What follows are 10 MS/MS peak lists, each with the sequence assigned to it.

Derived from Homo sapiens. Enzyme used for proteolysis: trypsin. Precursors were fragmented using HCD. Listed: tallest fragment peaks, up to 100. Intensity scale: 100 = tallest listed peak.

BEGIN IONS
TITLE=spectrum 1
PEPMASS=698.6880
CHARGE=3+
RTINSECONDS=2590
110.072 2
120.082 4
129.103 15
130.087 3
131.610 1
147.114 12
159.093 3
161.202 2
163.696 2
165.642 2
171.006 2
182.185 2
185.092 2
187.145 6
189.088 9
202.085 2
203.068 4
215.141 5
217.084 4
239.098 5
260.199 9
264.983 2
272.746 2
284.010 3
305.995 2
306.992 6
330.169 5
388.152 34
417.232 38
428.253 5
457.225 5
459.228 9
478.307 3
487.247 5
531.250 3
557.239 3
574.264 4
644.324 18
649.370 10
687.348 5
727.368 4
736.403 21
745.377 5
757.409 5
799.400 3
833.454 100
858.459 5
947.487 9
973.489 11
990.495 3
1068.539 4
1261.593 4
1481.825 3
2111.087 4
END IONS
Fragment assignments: {"147.114": "y1 +K", "260.199": "y2 +L", "478.307": "y4 +AF", "649.370": "y6 +GN", "736.403": "y7 +S", "833.454": "y8 +P", "417.232": "y8++", "947.487": "y9 +N", "217.084": "b2 +SE", "531.250": "b5 +KEG", "644.324": "b6 +I", "745.377": "b7 +T", "858.459": "b8 +L", "973.489": "b9 +N[Deamidated]", "487.247": "b9++", "1261.593": "b12 +SSN", "129.103": "y1-H2O", "130.087": "y1-NH3", "727.368": "b7-H2O", "189.088": "a2", "185.092": "PS internal", "187.145": "IT-CO internal", "202.085": "SN internal", "203.068": "N[Deamidated]S internal", "215.141": "IT internal", "330.169": "TLN[Deamidated] internal", "428.253": "KEGI internal", "574.264": "PSGNAF internal", "120.082": "immonium F"}
Leading candidate: SEKEGITLN[Deamidated]SSNPSGNAFLK (firm, 99%)
Chemical formula: C89H144N24O34; Protein match: Glutamyl aminopeptidase (ENPEP, Q07075); Position in protein: 599-618

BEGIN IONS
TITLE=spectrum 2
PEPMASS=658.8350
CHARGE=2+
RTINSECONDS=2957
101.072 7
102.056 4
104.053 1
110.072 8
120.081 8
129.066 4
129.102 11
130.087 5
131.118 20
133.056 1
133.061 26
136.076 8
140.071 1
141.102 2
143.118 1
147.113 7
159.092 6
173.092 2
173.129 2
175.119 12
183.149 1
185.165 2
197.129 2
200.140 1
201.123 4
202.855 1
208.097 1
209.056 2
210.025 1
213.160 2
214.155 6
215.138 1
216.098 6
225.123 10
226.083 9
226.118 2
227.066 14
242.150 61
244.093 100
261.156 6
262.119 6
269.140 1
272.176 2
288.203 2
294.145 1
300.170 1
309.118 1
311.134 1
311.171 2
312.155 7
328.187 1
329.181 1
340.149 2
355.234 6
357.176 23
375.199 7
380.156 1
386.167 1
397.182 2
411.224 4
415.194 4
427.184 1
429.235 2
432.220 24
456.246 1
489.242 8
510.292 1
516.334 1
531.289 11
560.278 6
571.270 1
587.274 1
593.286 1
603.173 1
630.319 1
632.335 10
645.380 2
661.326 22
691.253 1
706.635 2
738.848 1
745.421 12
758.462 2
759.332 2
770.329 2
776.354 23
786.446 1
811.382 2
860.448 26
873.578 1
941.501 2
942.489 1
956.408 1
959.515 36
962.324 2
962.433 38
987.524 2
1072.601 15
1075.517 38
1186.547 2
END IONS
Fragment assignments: {"147.113": "y1 +K", "261.156": "y2 +N", "375.199": "y3 +N", "432.220": "y4 +G", "531.289": "y5 +V", "632.335": "y6 +T", "745.421": "y7 +L", "860.448": "y8 +D", "959.515": "y9 +V", "1072.601": "y10 +I", "244.093": "b2 +DQ", "357.176": "b3 +I", "456.246": "b4 +V", "571.270": "b5 +D", "941.501": "b9", "129.102": "y1-H2O", "130.087": "y1-NH3", "415.194": "y4-NH3", "942.489": "y9-NH3", "226.083": "b2-H2O", "227.066": "b2-NH3", "340.149": "b3-NH3", "216.098": "a2", "329.181": "a3", "173.129": "TV-CO internal", "185.165": "IV-CO internal", "197.129": "LT-H2O internal", "201.123": "TV internal", "213.160": "IV internal", "214.155": "QI-CO internal", "215.138": "LT internal", "242.150": "QI internal", "328.187": "IVD internal", "429.235": "VDLT internal", "101.072": "immonium Q"}
Leading candidate: DQIVDLTVGNNK with an M+1 precursor (good, 90%)
Chemical formula: C55H94N16O21; Protein match: Keratin, type I cytoskeletal 9 (KRT9, P35527); Position in protein: 213-224

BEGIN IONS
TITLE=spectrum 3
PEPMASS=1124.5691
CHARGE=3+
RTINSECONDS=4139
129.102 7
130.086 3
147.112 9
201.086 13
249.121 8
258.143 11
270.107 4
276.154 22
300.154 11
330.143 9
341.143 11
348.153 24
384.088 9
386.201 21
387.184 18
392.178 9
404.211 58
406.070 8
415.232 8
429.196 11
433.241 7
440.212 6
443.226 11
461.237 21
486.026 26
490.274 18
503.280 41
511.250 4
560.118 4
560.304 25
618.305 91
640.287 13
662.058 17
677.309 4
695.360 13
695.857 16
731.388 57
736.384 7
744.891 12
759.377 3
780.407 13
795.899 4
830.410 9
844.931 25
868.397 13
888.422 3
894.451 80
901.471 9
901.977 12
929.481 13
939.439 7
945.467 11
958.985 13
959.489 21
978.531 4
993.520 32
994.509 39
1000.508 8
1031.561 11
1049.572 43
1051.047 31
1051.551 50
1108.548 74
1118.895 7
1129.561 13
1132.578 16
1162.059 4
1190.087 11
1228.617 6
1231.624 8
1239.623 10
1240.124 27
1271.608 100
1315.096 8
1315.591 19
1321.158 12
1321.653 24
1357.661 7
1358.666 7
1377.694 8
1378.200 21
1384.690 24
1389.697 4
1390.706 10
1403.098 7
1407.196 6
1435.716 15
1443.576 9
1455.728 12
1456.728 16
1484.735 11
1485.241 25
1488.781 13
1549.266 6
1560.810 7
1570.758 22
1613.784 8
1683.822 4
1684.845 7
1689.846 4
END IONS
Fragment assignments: {"147.112": "y1 +K", "276.154": "y2 +E", "404.211": "y3 +Q", "503.280": "y4 +V", "618.305": "y5 +D", "731.388": "y6 +L", "894.451": "y7 +Y", "993.520": "y8 +V", "1108.548": "y9 +D", "1271.608": "y10 +Y", "1384.690": "y11 +L", "1455.728": "y12 +A", "1570.758": "y13 +D", "1162.059": "y21++", "348.153": "b3 +EFA", "461.237": "b4 +I", "560.304": "b5 +V", "978.531": "b9", "1049.572": "b10 +A", "1389.697": "b14", "695.360": "b14++", "1488.781": "b15 +V", "744.891": "b15++", "780.407": "b16++ +A", "844.931": "b17++ +E", "901.471": "b18++ +I", "958.985": "b19++ +D", "994.509": "b20++ +A", "1051.047": "b21++ +L", "1132.578": "b22++ +Y", "1190.087": "b23++ +D", "1239.623": "b24++ +V", "1321.158": "b25++ +Y", "1377.694": "b26++ +L", "1484.735": "b28++ +DV", "129.102": "y1-H2O", "130.086": "y1-NH3", "258.143": "y2-H2O", "386.201": "y3-H2O", "387.184": "y3-NH3", "330.143": "b3-H2O", "443.226": "b4-H2O", "1031.561": "b10-H2O", "249.121": "a2", "433.241": "a4", "1118.895": "prec-NH3+++", "201.086": "AE internal", "270.107": "PGD internal", "300.154": "VAE internal", "341.143": "APGD internal", "392.178": "LYD internal", "429.196": "AEID internal", "440.212": "PGDAV internal", "490.274": "PLHAA internal", "511.250": "PGDAVA internal", "695.857": "b14++ isotope", "901.977": "b18++ isotope", "959.489": "b19++ isotope", "1051.551": "b21++ isotope", "1240.124": "b24++ isotope", "1321.653": "b25++ isotope", "1378.200": "b26++ isotope", "1456.728": "y12 isotope", "1485.241": "b28++ isotope"}
Leading candidate: EFAIVPLHAAPGDAVAEIDALYDVYLDVQEK (firm, 98%)
Chemical formula: C155H235N35O49; Protein match: Deoxyribonuclease-1 (DNASE1, P24855); Position in protein: 149-179

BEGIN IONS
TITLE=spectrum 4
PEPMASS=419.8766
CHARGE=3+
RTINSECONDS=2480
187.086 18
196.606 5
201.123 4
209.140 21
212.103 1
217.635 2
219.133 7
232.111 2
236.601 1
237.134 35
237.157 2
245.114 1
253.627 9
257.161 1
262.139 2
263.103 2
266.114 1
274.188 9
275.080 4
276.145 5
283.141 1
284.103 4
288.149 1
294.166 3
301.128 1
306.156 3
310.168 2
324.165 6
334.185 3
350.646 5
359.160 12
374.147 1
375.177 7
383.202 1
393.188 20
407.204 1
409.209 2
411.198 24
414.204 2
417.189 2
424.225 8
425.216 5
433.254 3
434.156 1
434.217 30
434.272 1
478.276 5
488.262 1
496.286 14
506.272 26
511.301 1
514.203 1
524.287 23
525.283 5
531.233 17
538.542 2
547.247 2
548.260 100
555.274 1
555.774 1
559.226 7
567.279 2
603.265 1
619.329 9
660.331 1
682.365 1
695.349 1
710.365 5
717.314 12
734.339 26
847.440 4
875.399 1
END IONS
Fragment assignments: {"274.188": "y2 +VR", "434.217": "y3 +C[Carbamidomethyl]", "548.260": "y4 +N", "734.339": "y5 +W", "237.134": "b2 +HV", "324.165": "b3 +S", "411.198": "b4 +S", "524.287": "b5 +L", "710.365": "b6 +W", "257.161": "y2-NH3", "417.189": "y3-NH3", "531.233": "y4-NH3", "717.314": "y5-NH3", "359.160": "y5-NH3++", "306.156": "b3-H2O", "393.188": "b4-H2O", "506.272": "b5-H2O", "209.140": "a2", "383.202": "a4", "496.286": "a5", "682.365": "a6", "414.204": "prec-NH3+++", "201.123": "SL internal", "275.080": "NC[Carbamidomethyl] internal", "301.128": "WN internal", "374.147": "NC[Carbamidomethyl]V internal"}
Leading candidate: HVSSLWNC[Carbamidomethyl]VR (firm, 99%)
Chemical formula: C54H84N18O15S; Protein match: EMILIN-2 (EMILIN2, Q9BXX0); Position in protein: 733-742

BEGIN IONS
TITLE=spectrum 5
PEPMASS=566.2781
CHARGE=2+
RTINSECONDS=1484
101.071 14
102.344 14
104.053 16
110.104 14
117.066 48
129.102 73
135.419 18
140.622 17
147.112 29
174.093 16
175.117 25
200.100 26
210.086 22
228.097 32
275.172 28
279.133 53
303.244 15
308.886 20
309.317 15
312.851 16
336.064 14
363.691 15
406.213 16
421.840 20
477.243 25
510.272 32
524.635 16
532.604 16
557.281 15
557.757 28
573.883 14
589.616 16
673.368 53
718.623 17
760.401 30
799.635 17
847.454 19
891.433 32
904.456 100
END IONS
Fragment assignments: {"147.112": "y1 +K", "275.172": "y2 +Q", "406.213": "y3 +M", "477.243": "y4 +A", "673.368": "y6 +PV", "760.401": "y7 +S", "904.456": "y9 +GS", "228.097": "b2 +[Acetyl]-GQ", "129.102": "y1-H2O", "210.086": "b2-H2O", "200.100": "a2", "557.281": "prec-H2O++", "557.757": "prec-NH3++", "101.071": "immonium Q", "104.053": "immonium M"}
Leading candidate: [Acetyl]-GQGSSPVAMQK (firm, 99%)
Chemical formula: C46H78N14O17S; Protein match: Vinculin (VCL, P18206); Position in protein: 342-352

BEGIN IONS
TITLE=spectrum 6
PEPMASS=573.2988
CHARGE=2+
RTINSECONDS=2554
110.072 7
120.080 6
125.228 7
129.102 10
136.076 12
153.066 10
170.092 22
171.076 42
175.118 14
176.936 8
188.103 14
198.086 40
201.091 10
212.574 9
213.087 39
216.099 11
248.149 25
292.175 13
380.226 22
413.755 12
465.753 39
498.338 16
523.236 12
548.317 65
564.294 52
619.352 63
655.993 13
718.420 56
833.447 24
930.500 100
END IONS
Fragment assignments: {"175.118": "y1 +R", "548.317": "y4 +PYL", "619.352": "y5 +A", "718.420": "y6 +V", "833.447": "y7 +D", "930.500": "y8 +P", "465.753": "y8++", "216.099": "b2 +QS", "198.086": "b2-H2O", "188.103": "a2", "564.294": "prec-H2O++", "213.087": "PD internal", "136.076": "immonium Y"}
Leading candidate: QSPDVAPYLR (firm, 99%)
Chemical formula: C51H80N14O16; Protein match: Rho GTPase-activating protein SYDE1 (SYDE1, Q6ZW31); Position in protein: 608-617

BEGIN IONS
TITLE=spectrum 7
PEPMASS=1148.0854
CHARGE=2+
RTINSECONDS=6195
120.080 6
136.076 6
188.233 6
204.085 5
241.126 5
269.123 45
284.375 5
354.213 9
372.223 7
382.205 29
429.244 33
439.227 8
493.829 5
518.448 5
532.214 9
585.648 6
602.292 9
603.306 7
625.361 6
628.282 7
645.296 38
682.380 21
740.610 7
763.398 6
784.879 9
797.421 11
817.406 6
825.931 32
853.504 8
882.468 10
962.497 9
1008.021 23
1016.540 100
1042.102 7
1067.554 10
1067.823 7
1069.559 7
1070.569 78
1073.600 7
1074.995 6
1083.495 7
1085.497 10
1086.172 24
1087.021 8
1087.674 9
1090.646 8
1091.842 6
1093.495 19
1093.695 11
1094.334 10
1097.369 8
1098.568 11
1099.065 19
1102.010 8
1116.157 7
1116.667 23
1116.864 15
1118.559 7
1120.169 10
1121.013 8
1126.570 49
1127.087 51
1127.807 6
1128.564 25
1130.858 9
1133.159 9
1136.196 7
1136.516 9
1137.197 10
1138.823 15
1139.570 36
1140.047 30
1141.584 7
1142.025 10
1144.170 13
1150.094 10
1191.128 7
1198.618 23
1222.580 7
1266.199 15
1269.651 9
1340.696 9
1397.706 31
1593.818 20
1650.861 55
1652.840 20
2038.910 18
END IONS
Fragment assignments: {"372.223": "y4", "429.244": "y5 +G", "625.361": "y7 +PV", "682.380": "y8 +G", "1070.569": "y12", "1141.584": "y13 +A", "1198.618": "y14 +G", "1269.651": "y15 +A", "1340.696": "y16 +A", "1397.706": "y17 +G", "1593.818": "y19 +PV", "797.421": "y19++", "1650.861": "y20 +G", "825.931": "y20++", "882.468": "y21++ +I", "1016.540": "y24++ +PGN", "532.214": "b5", "645.296": "b6 +I", "354.213": "y4-H2O", "817.406": "y20-NH3++", "1008.021": "y24-NH3++", "628.282": "b6-NH3", "1136.516": "b13-H2O", "1139.570": "prec-NH3++", "269.123": "PGN internal", "382.205": "PGNI internal", "439.227": "PGNIG internal", "136.076": "immonium Y"}
Leading candidate: [Carbamyl]-GYPGNIGPVGAAGAPGPHGPVGPAGK (firm, 99%)
Chemical formula: C102H155N31O30; Protein match: Collagen alpha-2(I) chain (COL1A2, P08123); Position in protein: 949-974

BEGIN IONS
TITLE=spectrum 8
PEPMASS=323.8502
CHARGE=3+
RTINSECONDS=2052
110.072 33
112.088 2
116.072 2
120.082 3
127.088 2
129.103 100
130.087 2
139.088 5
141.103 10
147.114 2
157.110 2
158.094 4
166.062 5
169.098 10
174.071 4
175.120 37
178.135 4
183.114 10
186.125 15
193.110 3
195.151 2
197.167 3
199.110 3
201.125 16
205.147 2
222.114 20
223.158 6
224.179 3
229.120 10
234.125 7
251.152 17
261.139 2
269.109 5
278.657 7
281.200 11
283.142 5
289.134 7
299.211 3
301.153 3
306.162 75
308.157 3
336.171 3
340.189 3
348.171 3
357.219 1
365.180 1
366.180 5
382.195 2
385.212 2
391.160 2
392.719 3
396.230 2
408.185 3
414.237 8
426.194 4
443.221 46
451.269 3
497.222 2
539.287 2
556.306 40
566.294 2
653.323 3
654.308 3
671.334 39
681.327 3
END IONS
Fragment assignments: {"175.120": "y1 +R", "306.162": "y2 +M", "443.221": "y3 +H", "222.114": "y3++", "556.306": "y4 +L", "278.657": "y4++", "671.334": "y5 +D", "336.171": "y5++", "186.125": "b2 +GK", "299.211": "b3 +I", "414.237": "b4 +D", "157.110": "y1-H2O", "158.094": "y1-NH3", "289.134": "y2-NH3", "426.194": "y3-NH3", "653.323": "y5-H2O", "654.308": "y5-NH3", "169.098": "b2-NH3", "281.200": "b3-H2O", "141.103": "b3-H2O++", "396.230": "b4-H2O", "199.110": "b4-NH3++", "201.125": "ID-CO internal", "223.158": "LH-CO internal", "229.120": "ID internal", "251.152": "LH internal", "269.109": "HM internal", "366.180": "DLH internal", "382.195": "LHM internal", "497.222": "DLHM internal", "110.072": "immonium H", "112.088": "immonium R-NH3"}
Leading candidate: GKIDLHMR (firm, 99%)
Chemical formula: C41H72N14O11S; Protein match: Protocadherin-20 (PCDH20, Q8N6Y1); Position in protein: 934-941

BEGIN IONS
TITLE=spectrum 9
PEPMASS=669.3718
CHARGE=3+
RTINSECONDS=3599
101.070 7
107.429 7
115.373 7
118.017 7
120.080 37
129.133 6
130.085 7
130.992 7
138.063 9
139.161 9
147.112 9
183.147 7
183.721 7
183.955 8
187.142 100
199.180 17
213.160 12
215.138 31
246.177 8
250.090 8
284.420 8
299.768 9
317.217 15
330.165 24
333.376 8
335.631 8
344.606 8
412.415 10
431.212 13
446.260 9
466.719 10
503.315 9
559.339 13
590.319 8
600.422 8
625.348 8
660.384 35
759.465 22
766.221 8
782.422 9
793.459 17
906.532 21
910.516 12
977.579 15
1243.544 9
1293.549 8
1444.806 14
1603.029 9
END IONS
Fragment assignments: {"147.112": "y1 +K", "317.217": "y3 +IG", "446.260": "y4 +E", "559.339": "y5 +L", "660.384": "y6 +T", "759.465": "y7 +V", "906.532": "y8 +F", "977.579": "y9 +A", "215.138": "b2 +TI", "431.212": "b4 +TD", "130.085": "y1-NH3", "1444.806": "y14-H2O", "625.348": "b6-H2O", "187.142": "a2", "213.160": "IV internal", "330.165": "ITD internal", "120.080": "immonium F"}
Leading candidate: TITDIVLN[Deamidated]GTAFVTLEIGK (firm, 98%)
Chemical formula: C91H152N20O30; Protein match: 2,4-dienoyl-CoA reductase [(3E)-enoyl-CoA-producing], mitochondrial (DECR1, Q16698); Position in protein: 163-181

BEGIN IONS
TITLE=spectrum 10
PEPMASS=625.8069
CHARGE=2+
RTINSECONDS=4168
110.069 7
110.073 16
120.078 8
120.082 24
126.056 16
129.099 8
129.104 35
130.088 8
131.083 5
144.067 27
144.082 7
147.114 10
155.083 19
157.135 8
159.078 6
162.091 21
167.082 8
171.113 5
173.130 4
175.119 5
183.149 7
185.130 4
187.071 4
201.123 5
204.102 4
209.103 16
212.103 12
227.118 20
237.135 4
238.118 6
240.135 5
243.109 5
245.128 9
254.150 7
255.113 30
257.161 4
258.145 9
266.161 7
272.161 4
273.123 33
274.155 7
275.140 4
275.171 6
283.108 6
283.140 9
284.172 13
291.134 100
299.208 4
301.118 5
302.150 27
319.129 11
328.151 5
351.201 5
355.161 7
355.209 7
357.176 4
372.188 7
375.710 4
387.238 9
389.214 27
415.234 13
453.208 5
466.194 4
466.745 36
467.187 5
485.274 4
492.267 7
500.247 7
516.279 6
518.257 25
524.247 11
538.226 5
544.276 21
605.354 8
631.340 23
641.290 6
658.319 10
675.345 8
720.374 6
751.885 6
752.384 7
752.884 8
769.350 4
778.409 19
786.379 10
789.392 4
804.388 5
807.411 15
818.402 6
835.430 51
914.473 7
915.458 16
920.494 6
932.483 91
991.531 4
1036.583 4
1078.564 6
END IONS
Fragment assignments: {"147.114": "y1 +K", "275.171": "y2 +Q", "389.214": "y3 +N", "518.257": "y4 +E", "631.340": "y5 +L", "778.409": "y6 +F", "835.430": "y7 +G", "932.483": "y8 +P", "466.745": "y8++", "319.129": "b2 +[Acetyl]-EF", "129.104": "y1-H2O", "130.088": "y1-NH3", "257.161": "y2-H2O", "258.145": "y2-NH3", "372.188": "y3-NH3", "500.247": "y4-H2O", "818.402": "y7-NH3", "914.473": "y8-H2O", "915.458": "y8-NH3", "301.118": "b2-H2O", "144.067": "a1", "291.134": "a2", "155.083": "PG internal", "243.109": "NQ internal", "245.128": "FP internal", "302.150": "FPG internal", "357.176": "LEN internal", "415.234": "PGFL internal", "544.276": "PGFLE internal", "658.319": "PGFLEN internal", "120.082": "immonium F"}
Leading candidate: [Acetyl]-EFPGFLENQK (firm, 99%)
Chemical formula: C58H83N13O18; Protein match: Protein S100-A10 (S100A10, P60903); Position in protein: 38-47